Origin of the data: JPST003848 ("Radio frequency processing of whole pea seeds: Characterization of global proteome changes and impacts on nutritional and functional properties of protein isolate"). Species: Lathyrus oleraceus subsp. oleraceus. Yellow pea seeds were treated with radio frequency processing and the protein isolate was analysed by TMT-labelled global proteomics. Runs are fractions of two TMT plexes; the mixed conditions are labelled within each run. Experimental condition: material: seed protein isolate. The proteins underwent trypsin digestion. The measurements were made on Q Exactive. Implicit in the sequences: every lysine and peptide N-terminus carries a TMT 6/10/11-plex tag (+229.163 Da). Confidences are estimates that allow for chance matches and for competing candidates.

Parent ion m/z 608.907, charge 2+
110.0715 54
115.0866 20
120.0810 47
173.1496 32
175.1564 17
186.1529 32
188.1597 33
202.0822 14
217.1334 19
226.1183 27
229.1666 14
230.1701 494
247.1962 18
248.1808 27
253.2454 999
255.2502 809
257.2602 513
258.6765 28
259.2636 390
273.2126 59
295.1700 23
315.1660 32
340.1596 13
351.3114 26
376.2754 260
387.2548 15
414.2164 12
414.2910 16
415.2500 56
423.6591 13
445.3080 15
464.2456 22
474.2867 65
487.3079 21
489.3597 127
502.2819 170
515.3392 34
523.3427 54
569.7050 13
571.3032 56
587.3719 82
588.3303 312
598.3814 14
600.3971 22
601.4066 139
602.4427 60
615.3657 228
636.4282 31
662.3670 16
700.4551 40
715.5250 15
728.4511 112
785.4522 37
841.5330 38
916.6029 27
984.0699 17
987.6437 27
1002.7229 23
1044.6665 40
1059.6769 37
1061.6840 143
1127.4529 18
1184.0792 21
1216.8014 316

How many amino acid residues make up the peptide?
It has 7 residues.

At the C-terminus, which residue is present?
Lysine [K].

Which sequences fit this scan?
ANSLILK
P(correct): 98%

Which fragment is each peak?
230.1701: cleaved tag, 273.2126: a1+, 376.2754: y1+, 387.2548: a2+, 415.2500: b2+, 474.2867: a3+, 489.3597: y2+, 502.2819: b3+, 587.3719: a4+, 600.3971: parent-NH3++, 602.4427: y3+, 615.3657: b4+, 700.4551: a5+, 715.5250: y4+, 728.4511: b5+, 841.5330: b6+, 916.6029: y6+, 1216.8014: parent+

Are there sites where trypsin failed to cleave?
It has none.

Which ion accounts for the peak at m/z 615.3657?
m/z 615.3657: b4+, the first 4 residues (ANSL), charge 1+.

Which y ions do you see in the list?
y1, y2, y3, y4 and y6.